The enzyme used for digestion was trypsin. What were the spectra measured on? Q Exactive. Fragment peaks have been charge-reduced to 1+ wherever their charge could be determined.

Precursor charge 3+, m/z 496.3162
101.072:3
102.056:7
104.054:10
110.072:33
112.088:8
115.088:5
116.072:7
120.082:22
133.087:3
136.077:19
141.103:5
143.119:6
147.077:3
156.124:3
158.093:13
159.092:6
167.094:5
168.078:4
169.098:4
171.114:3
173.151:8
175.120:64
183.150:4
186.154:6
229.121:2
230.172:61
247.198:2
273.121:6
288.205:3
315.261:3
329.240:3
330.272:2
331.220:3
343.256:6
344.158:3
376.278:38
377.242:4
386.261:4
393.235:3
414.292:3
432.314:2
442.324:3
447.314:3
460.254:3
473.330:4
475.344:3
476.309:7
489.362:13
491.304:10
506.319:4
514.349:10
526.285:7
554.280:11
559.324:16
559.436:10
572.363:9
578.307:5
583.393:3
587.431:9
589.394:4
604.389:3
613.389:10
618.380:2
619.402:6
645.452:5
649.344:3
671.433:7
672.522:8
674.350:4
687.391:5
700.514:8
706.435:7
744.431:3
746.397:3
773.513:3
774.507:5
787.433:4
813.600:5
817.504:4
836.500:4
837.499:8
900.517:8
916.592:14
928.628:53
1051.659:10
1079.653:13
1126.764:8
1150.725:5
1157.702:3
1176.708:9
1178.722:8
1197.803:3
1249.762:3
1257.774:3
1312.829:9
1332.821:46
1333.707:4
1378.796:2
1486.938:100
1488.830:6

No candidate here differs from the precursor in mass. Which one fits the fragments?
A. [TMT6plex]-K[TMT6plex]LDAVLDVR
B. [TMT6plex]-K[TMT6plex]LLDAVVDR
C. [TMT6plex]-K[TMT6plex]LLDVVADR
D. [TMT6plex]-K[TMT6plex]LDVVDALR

Answer C: [TMT6plex]-K[TMT6plex]LLDVVADR.

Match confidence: 99%
Fragment annotation:
112.088: imm R-17
158.093: y1-17
175.120: y1
230.172: cleaved tag
273.121: y2-17
344.158: y3-17
460.254: y4
514.349: b5^2
559.324: y5
559.436: a1
587.431: b1
672.522: a2
674.350: y6
700.514: b2
787.433: y7
813.600: b3
900.517: y8
928.628: b4
1126.764: b6
1197.803: b7
1312.829: b8
1486.938: parent